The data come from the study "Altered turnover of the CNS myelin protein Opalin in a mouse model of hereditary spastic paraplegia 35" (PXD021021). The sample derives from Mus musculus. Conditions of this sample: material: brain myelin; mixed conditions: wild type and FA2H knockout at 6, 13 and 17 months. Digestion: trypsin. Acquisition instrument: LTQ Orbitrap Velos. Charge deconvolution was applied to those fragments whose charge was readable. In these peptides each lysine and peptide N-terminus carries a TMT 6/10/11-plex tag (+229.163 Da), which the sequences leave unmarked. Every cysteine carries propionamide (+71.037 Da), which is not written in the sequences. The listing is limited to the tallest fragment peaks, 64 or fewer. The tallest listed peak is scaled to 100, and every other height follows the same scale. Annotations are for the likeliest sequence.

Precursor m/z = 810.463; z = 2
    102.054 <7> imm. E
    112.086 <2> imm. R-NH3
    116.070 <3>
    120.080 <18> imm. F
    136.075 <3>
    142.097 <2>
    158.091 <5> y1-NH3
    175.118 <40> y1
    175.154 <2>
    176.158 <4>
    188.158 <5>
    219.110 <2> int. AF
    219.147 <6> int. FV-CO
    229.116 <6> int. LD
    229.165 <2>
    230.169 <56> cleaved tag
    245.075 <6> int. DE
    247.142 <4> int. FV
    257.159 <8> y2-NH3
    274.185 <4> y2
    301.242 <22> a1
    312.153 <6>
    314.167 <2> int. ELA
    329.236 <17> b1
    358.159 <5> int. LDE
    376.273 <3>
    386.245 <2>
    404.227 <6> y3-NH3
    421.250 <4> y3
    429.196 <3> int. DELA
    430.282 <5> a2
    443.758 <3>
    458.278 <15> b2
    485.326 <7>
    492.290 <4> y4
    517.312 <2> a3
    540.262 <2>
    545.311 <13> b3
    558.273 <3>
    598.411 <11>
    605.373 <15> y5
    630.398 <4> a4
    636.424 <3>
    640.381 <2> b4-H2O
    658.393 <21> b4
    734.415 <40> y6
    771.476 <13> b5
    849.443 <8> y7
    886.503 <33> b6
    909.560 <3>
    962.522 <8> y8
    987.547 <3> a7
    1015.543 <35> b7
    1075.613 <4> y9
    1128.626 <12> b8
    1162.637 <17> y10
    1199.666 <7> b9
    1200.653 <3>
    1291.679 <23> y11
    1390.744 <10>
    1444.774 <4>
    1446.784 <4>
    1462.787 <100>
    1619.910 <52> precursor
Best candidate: VESLLDELAFVR
Match probability: 0.99
Runners-up: none
PTMs: only the fixed ones
Molecular formula: C71[13C]4H123N16[15N]O22
Calculated monoisotopic mass: 1618.9133 Da
Matched intensity: 75%
Bonds covered: 11 of 11
Species: Mus musculus
Neutral mass: 1618.911 Da